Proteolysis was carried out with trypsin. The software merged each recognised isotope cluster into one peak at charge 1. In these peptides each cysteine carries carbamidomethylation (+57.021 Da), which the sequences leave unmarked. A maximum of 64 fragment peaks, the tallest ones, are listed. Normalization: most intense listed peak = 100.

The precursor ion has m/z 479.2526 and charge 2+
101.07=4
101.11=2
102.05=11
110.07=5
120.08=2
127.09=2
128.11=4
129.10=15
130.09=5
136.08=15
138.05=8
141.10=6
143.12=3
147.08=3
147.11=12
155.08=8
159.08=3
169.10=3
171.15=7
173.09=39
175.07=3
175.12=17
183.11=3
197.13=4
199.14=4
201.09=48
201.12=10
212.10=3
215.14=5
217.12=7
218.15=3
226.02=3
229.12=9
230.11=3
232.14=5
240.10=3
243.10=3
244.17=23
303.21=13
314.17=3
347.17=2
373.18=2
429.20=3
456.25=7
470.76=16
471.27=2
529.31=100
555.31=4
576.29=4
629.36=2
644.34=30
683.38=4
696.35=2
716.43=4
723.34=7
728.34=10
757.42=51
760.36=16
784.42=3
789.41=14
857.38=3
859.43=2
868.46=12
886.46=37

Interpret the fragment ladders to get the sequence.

With a charge of 2+, the precursor at m/z 479.2526 amounts to 956.491 Da as a neutral molecule.

y series, read from the C-terminus, beginning at water plus a proton (19.018):
y1 175.12: +156.10 = R
y2 303.21: +128.09 = K
y4 529.31: +226.10 = a gap that fits E + P (order open)
y5 644.34: +115.03 = D
y6 757.42: +113.08 = L/I
y7 886.46: +129.04 = E
Delta (MH+ - last y): 71.04 = A

b ladder, starting at 1.007 for a proton, read from the N-terminus:
b2 201.09: +200.08 = a gap that fits A + E (order open)
b3 314.17: +113.08 = L/I
b4 429.20: +115.03 = D

What the steps support is AELD<gap 226.10>KR; they leave the rest open. I and L are not distinguished.

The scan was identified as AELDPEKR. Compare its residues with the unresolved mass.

226.10 Da is PE, whose residues add up to 226.095.
Calculated mass 956.493 Da; observed 956.491 Da.

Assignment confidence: 99%
What each peak is: 175.12 y1 | 303.21 y2 | 529.31 y4 | 644.34 y5 | 757.42 y6 | 886.46 y7 | 201.09 b2 | 314.17 b3 | 429.20 b4 | 868.46 y7-H2O | 173.09 a2 | 201.12 LD-CO internal | 229.12 LD internal | 101.11 K immonium | 102.05 E immonium